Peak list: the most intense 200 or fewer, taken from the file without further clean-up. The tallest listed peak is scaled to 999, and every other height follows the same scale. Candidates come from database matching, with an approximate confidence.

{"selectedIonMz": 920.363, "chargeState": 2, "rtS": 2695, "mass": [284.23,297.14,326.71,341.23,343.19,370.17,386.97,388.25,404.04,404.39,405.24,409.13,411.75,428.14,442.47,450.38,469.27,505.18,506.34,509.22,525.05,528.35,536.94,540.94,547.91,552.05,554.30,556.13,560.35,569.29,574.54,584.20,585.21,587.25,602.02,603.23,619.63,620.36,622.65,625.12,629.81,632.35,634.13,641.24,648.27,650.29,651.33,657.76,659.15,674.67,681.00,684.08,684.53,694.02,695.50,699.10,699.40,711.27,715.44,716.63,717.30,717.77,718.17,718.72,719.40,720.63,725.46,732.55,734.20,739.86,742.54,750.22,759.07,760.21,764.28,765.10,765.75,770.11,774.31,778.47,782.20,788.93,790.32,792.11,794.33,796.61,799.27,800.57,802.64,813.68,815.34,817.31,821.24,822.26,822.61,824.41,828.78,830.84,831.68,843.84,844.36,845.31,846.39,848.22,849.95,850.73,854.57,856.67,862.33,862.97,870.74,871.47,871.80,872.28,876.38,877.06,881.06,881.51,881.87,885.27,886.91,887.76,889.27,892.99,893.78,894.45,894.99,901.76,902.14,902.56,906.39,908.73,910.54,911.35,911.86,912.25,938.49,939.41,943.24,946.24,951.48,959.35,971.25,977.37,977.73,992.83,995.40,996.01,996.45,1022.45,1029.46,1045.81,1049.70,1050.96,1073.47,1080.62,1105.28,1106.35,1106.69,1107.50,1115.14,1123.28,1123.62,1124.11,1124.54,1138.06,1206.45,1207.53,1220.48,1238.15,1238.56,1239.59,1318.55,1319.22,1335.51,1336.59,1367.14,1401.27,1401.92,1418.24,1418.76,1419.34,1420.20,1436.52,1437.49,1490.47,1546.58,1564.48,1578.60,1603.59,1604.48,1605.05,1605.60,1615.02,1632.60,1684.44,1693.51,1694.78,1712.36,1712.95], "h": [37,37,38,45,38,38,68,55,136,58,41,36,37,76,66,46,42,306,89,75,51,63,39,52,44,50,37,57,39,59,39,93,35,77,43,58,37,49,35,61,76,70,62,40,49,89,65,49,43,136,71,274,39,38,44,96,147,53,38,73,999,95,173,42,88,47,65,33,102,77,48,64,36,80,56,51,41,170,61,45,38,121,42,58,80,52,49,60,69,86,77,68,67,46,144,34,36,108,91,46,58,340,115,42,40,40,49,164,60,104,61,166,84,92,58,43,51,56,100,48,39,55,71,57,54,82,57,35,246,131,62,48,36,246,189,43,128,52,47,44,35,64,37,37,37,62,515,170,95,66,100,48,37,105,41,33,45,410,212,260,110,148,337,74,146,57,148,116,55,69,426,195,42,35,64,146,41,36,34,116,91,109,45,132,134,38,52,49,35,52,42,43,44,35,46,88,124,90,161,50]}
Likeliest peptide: C[Pyro-carbamidomethyl]ASGDKDQGGSC[Carbamidomethyl]ETWAK, more likely than not
Fragment assignments: 404.04 y3; 505.18 y4; 506.34 y4 isotope; 584.20 b6-H2O; 684.08 y12 2+; 699.40 b7-H2O; 717.30 b7; 770.11 y14 2+; 794.33 y6; 813.68 y15 2+; 845.31 b8; 846.39 b8 isotope; 881.51 y7; 885.27 b9-NH3; 902.14 b9; 911.35 prec-H2O 2+; 938.49 y8; 939.41 y8 isotope; 959.35 b10; 977.37 y9-H2O; 995.40 y9; 1029.46 b11-NH3; 1106.35 y10-NH3; 1123.62 y10; 1206.45 b12; 1207.53 b12 isotope; 1220.48 y11-H2O; 1238.56 y11; 1239.59 y11 isotope; 1335.51 b13; 1436.52 b14; 1437.49 b14 isotope; 1693.51 b16

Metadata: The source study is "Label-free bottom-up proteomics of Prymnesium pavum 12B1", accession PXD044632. Sampled organism(s): Prymnesium parvum. Lyophilized cells lysed in urea/SDS buffer, sonicated, reduced (DTT), alkylated (IAA), trypsin digested; nanoLC C18 (150 mm) 183-min gradient, Orbitrap Fusion positive mode, data-dependent HCD with ion-trap MS2. Recorded for this sample: strain: 12B1; material: lyophilized cell pellet; extract: tryptic peptides (urea/SDS lysate). The digesting enzyme was trypsin. MS/MS on Orbitrap Fusion, fragmentation by CID. Fragment masses are of low resolution, good to about 0.5 m/z.